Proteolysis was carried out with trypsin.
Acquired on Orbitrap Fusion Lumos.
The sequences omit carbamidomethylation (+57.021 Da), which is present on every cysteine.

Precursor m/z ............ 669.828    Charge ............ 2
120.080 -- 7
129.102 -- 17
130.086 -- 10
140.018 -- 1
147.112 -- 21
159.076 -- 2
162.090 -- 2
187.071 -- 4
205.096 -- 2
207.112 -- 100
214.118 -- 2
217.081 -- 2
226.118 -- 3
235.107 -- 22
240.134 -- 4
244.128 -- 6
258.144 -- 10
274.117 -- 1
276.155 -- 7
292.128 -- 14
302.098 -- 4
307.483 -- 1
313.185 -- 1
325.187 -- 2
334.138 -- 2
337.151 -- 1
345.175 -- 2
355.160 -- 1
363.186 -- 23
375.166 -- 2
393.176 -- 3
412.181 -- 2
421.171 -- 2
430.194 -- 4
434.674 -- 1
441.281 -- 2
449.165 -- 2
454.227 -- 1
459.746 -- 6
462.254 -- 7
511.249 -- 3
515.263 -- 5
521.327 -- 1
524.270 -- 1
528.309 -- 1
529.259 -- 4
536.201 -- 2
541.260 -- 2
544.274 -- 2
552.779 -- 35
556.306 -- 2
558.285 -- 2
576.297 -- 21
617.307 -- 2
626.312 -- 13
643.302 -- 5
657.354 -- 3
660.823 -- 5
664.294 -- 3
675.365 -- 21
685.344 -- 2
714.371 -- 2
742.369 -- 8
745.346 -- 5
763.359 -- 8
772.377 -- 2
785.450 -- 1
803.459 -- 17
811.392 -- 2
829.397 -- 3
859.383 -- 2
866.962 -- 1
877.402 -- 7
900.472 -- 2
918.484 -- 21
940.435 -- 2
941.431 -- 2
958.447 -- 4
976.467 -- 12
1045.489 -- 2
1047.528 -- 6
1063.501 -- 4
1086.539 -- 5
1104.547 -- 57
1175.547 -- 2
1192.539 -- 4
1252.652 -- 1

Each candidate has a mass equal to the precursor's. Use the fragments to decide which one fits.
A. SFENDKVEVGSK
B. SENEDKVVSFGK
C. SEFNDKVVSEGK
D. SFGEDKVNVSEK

Result: D, SFGEDKVNVSEK. The number of matched b and y ions is 6 for A, 4 for B, 4 for C and 24 for D.

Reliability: 0.99
Labelled peaks: [(207.112, "a2"), (1104.547, "y10"), (552.779, "y10^2"), (363.186, "y3"), (235.107, "b2"), (147.112, "y1"), (576.297, "y5"), (918.484, "y8"), (675.365, "y6"), (803.459, "y7"), (129.102, "y1-H2O"), (292.128, "b3"), (626.312, "y11^2"), (976.467, "b9"), (258.144, "y2-H2O"), (130.086, "y1-NH3"), (763.359, "b7"), (276.155, "y2"), (462.254, "y4"), (120.080, "immonium F"), (877.402, "b8"), (1047.528, "y9"), (459.746, "y8^2"), (244.128, "internal DK"), (745.346, "b7-H2O"), (1086.539, "y10-H2O"), (660.823, "precursor-H2O^2"), (515.263, "y9-H2O^2"), (187.071, "internal GE"), (1192.539, "b11"), (302.098, "internal GED"), (1063.501, "b10"), (430.194, "internal GEDK"), (657.354, "y6-H2O"), (393.176, "a4"), (664.294, "b6"), (421.171, "b4"), (900.472, "y8-H2O"), (536.201, "b5"), (1045.489, "b10-H2O"), (217.081, "internal SE"), (345.175, "y3-H2O"), (205.096, "internal FG"), (449.165, "internal FGED"), (334.138, "internal FGE"), (859.383, "b8-H2O"), (558.285, "y5-H2O"), (441.281, "internal KVNV"), (214.118, "internal VN"), (159.076, "internal GE-CO"), (617.307, "y11-H2O^2"), (785.450, "y7-H2O"), (524.270, "y9^2"), (313.185, "internal VNV"), (274.117, "b3-H2O")]